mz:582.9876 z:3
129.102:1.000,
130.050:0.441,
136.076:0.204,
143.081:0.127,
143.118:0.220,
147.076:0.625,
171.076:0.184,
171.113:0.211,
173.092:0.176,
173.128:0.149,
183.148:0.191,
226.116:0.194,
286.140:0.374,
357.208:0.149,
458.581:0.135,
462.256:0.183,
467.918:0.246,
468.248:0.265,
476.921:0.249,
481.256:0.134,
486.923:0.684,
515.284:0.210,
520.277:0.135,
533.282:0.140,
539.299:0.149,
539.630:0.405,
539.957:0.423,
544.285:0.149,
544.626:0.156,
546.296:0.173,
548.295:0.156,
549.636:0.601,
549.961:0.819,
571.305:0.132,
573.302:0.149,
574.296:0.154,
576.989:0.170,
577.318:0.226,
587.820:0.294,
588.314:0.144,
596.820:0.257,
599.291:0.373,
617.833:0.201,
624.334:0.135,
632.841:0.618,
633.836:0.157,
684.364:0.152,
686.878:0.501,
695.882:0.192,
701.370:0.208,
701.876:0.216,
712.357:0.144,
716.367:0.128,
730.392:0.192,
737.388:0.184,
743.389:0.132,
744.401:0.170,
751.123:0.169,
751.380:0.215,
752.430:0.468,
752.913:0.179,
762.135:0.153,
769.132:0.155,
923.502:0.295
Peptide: TVLTRHSQPATPTPLQ, 90%
Modified residues: none
Formula: C76H127N23O24
Calculated monoisotopic mass: 1745.9424 Da
Cleavages seen: 6 of 15
Protein match: PDZ and LIM domain protein 7 (PDLIM7, Q9NR12)
Residues: 241-256
Species: Homo sapiens
Neutral mass: 1745.941 Da
Assigned peaks:
130.050,y1-NH3
147.076,y1
173.128,a2
357.208,y3
462.256,b8²⁺
468.248,int(PATPT)
546.296,b10²⁺
576.989,prec-H2O³⁺
577.318,prec-NH3³⁺
587.820,b11-H2O²⁺
588.314,b11-NH3²⁺
596.820,b11²⁺
686.878,b13-H2O²⁺
695.882,b13²⁺
744.401,b14²⁺
923.502,b8

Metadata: The specimen is from Homo sapiens. Conditions of this sample: material: blood serum; clinical group: healthy; extract: endogenous peptides (below 10 kDa ultrafiltrate, C18 desalted). The samples were not digested with a protease. Spectra were acquired on Q Exactive HF.